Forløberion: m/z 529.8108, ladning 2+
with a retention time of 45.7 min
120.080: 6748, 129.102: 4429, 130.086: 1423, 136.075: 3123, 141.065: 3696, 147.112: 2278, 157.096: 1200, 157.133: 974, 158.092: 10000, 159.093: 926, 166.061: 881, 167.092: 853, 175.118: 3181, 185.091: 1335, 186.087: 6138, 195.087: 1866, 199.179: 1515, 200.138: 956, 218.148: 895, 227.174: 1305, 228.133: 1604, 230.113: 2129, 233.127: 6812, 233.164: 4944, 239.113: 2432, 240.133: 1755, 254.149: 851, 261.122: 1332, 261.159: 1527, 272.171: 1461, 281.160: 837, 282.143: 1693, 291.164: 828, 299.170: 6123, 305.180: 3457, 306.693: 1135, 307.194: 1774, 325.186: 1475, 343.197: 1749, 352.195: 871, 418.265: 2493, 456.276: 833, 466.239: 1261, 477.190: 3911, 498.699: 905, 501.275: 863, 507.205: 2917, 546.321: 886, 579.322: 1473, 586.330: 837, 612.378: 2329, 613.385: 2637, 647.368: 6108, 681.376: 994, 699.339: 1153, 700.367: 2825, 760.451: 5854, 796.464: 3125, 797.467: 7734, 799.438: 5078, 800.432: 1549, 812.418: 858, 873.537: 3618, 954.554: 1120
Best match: NALLTQISAK, probability 0.99
Mods: none
Intensity explained: 39%
Backbone bonds with an ion: 8 of 9
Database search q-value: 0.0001
Observed mass: 1057.607 Da
Order not shown by the fragments: N1-A2
Peak labels:
120.080: 6748 [?], 129.102: 4429 [y(1)-H2O], 130.086: 1423 [y(1)-NH3], 136.075: 3123 [?], 141.065: 3696 [?], 147.112: 2278 [y(1)], 157.096: 1200 [?], 157.133: 974 [?], 158.092: 10000 [a(2)], 159.093: 926 [a(2) 13C], 166.061: 881 [?], 167.092: 853 [?], 175.118: 3181 [?], 185.091: 1335 [?], 186.087: 6138 [b(2)], 195.087: 1866 [?], 199.179: 1515 [?], 200.138: 956 [y(2)-H2O], 218.148: 895 [y(2)], 227.174: 1305 [?], 228.133: 1604 [?], 230.113: 2129 [?], 233.127: 6812 [?], 233.164: 4944 [?], 239.113: 2432 [?], 240.133: 1755 [?], 254.149: 851 [?], 261.122: 1332 [?], 261.159: 1527 [?], 272.171: 1461 [?], 281.160: 837 [b(3)-H2O], 282.143: 1693 [b(3)-NH3], 291.164: 828 [?], 299.170: 6123 [b(3)], 305.180: 3457 [y(3)], 306.693: 1135 [?], 307.194: 1774 [?], 325.186: 1475 [internal LTQ-H2O], 343.197: 1749 [internal LTQ], 352.195: 871 [?], 418.265: 2493 [y(4)], 456.276: 833 [internal LLTQ], 466.239: 1261 [?], 477.190: 3911 [?], 498.699: 905 [?], 501.275: 863 [?], 507.205: 2917 [?], 546.321: 886 [y(5)], 579.322: 1473 [?], 586.330: 837 [?], 612.378: 2329 [?], 613.385: 2637 [?], 647.368: 6108 [y(6)], 681.376: 994 [?], 699.339: 1153 [?], 700.367: 2825 [?], 760.451: 5854 [y(7)], 796.464: 3125 [?], 797.467: 7734 [?], 799.438: 5078 [?], 800.432: 1549 [?], 812.418: 858 [?], 873.537: 3618 [y(8)], 954.554: 1120 [?]

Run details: The origin of the sample is Mus musculus. Experimental condition: material: male germ cells; fraction: fraction 5. Digestion was done with trypsin. Which instrument and fragmentation? Q Exactive HF and HCD.